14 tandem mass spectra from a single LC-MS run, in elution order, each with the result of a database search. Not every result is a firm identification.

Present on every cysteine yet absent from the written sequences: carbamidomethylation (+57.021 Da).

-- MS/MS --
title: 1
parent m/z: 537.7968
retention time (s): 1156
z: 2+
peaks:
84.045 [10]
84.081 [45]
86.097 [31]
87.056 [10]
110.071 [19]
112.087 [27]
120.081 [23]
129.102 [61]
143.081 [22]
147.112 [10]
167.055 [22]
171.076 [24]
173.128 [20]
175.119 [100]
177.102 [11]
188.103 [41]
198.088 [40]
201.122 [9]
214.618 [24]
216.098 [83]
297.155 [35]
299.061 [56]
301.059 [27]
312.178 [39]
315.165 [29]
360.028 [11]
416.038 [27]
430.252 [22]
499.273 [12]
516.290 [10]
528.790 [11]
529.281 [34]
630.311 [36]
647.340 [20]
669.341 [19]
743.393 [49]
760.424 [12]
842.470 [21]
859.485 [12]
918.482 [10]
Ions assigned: 175.119 y(1)+ +R, 647.340 y(5)+, 760.424 y(6)+ +L, 859.485 y(7)+ +V, 430.252 y(7)++, 216.098 b(2)+ +NT, 315.165 b(3)+ +V, 499.273 y(4)-NH3+, 630.311 y(5)-NH3+, 743.393 y(6)-NH3+, 842.470 y(7)-NH3+, 198.088 b(2)-H2O+, 297.155 b(3)-H2O+, 669.341 b(6)-H2O+, 87.056 a(1)+, 188.103 a(2)+, 528.790 p-H2O++, 529.281 p-NH3++, 173.128 internal TV-CO, 201.122 internal TV, 84.045 immonium Q-NH3, 86.097 immonium L/I, 112.087 immonium R-NH3
ID: NTVLMQGRR
Posterior probability: 80%
Could also be: something unlisted, 20%

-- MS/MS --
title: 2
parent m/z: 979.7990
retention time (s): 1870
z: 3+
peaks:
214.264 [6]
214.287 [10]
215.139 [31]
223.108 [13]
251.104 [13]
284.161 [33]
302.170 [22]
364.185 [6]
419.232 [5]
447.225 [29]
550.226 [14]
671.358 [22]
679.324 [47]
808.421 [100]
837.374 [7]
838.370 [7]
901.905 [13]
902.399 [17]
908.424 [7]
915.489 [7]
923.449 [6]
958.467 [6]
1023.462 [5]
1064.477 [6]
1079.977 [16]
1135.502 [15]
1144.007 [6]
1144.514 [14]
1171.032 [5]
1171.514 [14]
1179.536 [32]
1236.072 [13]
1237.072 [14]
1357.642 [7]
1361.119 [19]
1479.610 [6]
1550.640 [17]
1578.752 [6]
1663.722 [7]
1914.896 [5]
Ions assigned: none made
ID: no reliable match

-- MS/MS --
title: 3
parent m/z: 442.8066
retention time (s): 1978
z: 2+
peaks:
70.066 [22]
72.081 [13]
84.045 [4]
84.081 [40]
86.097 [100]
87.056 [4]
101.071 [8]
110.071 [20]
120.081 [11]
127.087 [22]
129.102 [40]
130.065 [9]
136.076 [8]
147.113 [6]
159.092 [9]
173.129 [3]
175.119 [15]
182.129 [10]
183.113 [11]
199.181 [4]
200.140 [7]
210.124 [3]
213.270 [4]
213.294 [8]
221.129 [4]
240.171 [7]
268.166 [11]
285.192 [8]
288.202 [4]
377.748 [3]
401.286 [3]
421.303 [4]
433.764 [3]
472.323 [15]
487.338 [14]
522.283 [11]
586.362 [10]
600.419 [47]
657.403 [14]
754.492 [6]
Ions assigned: 175.119 y(1)+ +R, 487.338 y(4)+ +KIA, 600.419 y(5)+ +I, 285.192 b(3)+ +KGV, 268.166 b(3)-NH3+, 72.081 immonium V, 84.081 immonium K-NH3, 86.097 immonium L/I
ID: KGVIKIAR
Posterior probability: 35%
Could also be: something unlisted, 65%

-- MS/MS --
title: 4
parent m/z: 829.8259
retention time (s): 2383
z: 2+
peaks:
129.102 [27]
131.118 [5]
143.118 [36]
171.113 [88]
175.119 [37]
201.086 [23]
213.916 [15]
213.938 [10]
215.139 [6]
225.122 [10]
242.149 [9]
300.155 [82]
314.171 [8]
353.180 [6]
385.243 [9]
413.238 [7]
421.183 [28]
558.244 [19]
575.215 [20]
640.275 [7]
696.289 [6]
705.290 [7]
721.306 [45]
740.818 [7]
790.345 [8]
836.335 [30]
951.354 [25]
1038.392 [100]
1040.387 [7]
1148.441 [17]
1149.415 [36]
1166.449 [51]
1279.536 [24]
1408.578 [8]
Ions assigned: none made
ID: unidentified

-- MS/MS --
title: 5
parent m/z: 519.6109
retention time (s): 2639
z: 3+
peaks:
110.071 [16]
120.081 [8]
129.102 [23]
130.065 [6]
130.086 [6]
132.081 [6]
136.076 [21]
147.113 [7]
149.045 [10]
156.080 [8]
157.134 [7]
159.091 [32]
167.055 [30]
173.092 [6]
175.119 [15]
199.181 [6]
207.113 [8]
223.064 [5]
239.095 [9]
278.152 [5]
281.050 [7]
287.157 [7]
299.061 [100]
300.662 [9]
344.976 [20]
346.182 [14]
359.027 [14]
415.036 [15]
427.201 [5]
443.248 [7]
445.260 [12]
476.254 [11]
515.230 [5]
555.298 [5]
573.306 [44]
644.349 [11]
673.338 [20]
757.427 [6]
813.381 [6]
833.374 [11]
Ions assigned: none made
ID: no reliable match

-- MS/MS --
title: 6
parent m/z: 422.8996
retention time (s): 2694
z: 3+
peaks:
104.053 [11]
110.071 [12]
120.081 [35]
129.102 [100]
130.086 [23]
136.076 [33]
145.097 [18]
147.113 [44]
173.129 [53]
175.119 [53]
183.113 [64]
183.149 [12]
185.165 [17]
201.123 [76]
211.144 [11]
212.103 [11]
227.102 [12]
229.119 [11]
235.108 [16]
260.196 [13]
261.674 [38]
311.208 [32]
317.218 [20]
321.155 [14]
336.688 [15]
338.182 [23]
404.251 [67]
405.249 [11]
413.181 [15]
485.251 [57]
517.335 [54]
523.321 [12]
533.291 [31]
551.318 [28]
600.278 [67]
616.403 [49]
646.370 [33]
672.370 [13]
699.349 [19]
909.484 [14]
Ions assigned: none made
ID: unknown

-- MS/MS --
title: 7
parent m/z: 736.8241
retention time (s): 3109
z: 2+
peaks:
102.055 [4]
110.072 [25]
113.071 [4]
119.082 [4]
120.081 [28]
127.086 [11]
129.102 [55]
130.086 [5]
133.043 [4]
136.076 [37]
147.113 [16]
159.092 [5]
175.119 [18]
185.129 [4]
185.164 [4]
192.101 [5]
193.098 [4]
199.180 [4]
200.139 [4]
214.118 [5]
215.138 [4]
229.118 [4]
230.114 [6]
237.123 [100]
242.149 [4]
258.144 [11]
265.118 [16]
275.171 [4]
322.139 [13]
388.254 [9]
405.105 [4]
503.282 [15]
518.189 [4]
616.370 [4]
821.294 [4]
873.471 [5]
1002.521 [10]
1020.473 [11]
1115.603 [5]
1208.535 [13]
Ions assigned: none made
ID: no peptide assigned

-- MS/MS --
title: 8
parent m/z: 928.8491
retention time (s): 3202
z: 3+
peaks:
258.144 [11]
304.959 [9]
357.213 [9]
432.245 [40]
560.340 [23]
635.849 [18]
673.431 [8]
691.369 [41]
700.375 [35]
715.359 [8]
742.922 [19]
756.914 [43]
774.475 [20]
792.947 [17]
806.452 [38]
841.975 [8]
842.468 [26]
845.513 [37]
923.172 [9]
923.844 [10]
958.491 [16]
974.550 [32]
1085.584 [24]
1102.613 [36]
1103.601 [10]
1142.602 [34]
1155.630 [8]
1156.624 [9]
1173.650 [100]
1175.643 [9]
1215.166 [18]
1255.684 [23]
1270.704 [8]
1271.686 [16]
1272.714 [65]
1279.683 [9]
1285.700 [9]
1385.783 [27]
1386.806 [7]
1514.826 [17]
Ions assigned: none made
ID: unknown

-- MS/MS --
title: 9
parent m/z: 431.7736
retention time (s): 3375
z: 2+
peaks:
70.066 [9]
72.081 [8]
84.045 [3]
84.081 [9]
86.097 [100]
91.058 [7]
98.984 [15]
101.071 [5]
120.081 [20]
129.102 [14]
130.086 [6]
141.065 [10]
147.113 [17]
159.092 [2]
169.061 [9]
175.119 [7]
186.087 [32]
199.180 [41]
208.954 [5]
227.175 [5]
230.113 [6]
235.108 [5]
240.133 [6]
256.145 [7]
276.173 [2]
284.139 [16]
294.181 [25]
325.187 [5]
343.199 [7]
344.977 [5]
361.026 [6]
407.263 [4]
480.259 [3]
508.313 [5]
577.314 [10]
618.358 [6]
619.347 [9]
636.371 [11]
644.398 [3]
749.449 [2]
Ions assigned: 147.113 y(1)+ +K, 294.181 y(2)+ +F, 407.263 y(3)+ +L, 508.313 y(4)+ +T, 636.371 y(5)+ +Q, 749.449 y(6)+ +I, 227.175 b(2)+ +LI, 129.102 y(1)-H2O+, 130.086 y(1)-NH3+, 276.173 y(2)-H2O+, 618.358 y(5)-H2O+, 619.347 y(5)-NH3+, 199.180 a(2)+, 230.113 internal QT, 325.187 internal IQT-H2O, 343.199 internal IQT, 84.045 immonium Q-NH3, 84.081 immonium K-NH3, 86.097 immonium L/I, 101.071 immonium Q, 120.081 immonium F
ID: LIQTLFK
Posterior probability: 95%

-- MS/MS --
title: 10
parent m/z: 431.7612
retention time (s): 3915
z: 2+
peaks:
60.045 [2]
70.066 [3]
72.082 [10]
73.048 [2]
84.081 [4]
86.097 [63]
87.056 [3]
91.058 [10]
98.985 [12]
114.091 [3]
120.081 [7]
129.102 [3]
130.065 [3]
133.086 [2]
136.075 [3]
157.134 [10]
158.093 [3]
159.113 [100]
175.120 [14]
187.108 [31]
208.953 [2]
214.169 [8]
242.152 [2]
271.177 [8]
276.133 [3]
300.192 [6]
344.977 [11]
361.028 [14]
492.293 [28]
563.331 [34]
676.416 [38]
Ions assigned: 175.120 y(1)+ +R, 492.293 y(4)+ +GFL, 563.331 y(5)+ +A, 676.416 y(6)+ +L, 187.108 b(2)+ +SV, 300.192 b(3)+ +L, 158.093 y(1)-NH3+, 271.177 y(2)-NH3+, 60.045 a(1)+, 159.113 a(2)+, 242.152 internal LAG, 276.133 internal AGF, 72.082 immonium V, 86.097 immonium L/I, 120.081 immonium F
ID: SVLAGFLR
Posterior probability: 70%
Could also be: something unlisted, 30%

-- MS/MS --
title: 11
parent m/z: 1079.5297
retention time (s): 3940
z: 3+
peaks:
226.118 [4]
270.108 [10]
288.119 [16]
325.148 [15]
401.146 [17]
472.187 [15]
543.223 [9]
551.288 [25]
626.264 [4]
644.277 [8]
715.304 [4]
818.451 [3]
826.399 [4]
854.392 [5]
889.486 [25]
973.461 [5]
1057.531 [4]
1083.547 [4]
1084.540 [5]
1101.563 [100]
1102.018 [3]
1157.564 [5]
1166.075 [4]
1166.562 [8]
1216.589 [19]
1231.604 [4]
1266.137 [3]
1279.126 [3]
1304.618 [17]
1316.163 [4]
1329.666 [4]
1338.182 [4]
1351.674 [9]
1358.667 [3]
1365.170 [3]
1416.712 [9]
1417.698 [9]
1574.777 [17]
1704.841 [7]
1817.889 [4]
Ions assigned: none made
ID: no reliable match

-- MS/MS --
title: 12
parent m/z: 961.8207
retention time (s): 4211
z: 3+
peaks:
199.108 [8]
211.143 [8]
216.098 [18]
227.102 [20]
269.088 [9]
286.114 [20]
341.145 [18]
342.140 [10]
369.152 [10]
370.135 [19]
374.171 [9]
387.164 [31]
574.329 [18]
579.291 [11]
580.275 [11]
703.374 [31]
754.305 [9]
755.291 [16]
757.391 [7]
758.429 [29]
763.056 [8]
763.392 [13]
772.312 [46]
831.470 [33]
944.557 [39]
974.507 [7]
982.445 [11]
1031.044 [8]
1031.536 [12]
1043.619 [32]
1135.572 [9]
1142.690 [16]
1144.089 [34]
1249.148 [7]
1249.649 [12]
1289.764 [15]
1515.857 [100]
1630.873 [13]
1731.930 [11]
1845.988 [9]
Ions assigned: none made
ID: unknown

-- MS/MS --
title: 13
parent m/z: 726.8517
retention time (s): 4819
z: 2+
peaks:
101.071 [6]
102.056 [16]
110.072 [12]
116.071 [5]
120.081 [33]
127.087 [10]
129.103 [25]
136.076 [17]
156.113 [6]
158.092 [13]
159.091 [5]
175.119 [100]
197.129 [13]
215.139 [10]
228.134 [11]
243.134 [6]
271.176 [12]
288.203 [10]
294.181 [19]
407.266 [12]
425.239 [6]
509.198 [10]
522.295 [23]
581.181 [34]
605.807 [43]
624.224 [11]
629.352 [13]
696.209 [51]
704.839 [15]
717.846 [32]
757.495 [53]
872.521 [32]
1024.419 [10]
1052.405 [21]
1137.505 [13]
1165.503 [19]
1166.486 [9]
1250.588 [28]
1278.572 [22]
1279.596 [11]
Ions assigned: none made
ID: no confident match

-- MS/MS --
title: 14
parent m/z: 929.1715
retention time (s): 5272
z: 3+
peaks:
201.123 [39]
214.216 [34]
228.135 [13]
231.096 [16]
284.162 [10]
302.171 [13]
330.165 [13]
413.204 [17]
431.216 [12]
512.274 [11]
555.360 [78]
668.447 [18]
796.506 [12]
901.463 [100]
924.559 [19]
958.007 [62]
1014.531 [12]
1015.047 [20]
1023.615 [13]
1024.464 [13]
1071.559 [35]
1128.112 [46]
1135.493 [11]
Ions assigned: none made
ID: none found

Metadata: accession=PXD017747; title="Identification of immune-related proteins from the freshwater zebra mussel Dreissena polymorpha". Material from Dreissena polymorpha was analysed. Proteolytic enzyme: trypsin. Instrument: Q Exactive HF.